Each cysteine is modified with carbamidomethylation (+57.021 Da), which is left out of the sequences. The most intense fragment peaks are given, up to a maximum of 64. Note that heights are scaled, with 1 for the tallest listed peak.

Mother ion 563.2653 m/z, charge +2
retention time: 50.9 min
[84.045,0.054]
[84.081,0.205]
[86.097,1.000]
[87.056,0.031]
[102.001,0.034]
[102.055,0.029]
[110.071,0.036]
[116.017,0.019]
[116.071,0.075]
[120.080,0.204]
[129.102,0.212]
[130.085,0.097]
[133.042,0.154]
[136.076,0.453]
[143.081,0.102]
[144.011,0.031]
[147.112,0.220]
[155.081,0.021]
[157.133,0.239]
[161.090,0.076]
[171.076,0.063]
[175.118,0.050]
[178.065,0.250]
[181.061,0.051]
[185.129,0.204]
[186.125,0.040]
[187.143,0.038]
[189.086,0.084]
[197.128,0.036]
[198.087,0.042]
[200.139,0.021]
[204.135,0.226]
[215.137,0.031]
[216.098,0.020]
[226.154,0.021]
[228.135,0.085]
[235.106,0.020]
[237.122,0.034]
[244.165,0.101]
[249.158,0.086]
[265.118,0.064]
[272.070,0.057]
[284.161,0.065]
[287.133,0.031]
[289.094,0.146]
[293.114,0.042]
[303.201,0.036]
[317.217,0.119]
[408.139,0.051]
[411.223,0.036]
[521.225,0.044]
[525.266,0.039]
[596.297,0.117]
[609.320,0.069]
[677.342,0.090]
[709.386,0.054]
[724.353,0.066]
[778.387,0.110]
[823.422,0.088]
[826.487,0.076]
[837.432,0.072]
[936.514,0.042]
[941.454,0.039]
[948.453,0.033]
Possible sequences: {"CQLDYEIGK": "almost certain"}
Formula: C48H76N12O17S
Theoretical neutral mass: 1124.5172 Da
Intensity explained: 54%
Bond coverage: 6 of 8
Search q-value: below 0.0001
Source protein: PX domain-containing protein LEC1 (LEC1, Q06839)
Position in protein: 24-32
Species: Saccharomyces cerevisiae
Residues the ladder does not order: C1-Q2, Y5-E6
Labelled peaks:
147.11 → y1
204.14 → y2
317.22 → y3
609.32 → y5
724.35 → y6
837.43 → y7
289.09 → b2
129.10 → y1-18
130.09 → y1-17
186.13 → y2-18
948.45 → y8-17
272.07 → b2-17
133.04 → a1
265.12 → int. YE-28
293.11 → int. YE
408.14 → int. DYE
521.23 → int. LDYE
84.05 → Imm-E-18
84.08 → Imm-K-17
86.10 → Imm-L/I
102.06 → Imm-E
136.08 → Imm-Y

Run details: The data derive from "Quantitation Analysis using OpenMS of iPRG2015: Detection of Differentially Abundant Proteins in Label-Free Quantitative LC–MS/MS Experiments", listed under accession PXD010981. Origin (species): Saccharomyces cerevisiae. Experimental condition: strain: S288c (ATCC 204508); material: tryptic digest of whole cells with spiked-in protein digests; spike-in mixture: sample 1. Protein digestion was performed with trypsin. Measured on Q Exactive (HCD).